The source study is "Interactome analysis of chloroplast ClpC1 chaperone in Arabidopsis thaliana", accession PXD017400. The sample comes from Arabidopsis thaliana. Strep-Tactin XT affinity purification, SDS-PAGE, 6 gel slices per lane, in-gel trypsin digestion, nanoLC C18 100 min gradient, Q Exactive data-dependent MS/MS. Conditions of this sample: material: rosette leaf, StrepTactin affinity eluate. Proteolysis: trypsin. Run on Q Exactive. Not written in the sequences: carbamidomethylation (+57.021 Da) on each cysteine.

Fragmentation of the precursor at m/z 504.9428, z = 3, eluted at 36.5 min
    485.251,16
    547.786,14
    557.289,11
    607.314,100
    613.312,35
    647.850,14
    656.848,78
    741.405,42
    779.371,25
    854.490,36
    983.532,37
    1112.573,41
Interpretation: SLVTEELKQYFR
Estimated confidence: confident
Modified residues: none
Theoretical neutral mass: 1511.7984 Da
Error: +5.4 ppm
Share of listed intensity explained: 89%
Backbone bonds with an ion: 8 of 11
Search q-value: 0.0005
Peaks accounted for: 485.251 y3, 613.312 y4, 741.405 y5, 854.490 y6, 983.532 y7, 1112.573 y8, 607.314 y9++, 656.848 y10++, 547.786 y8-H2O++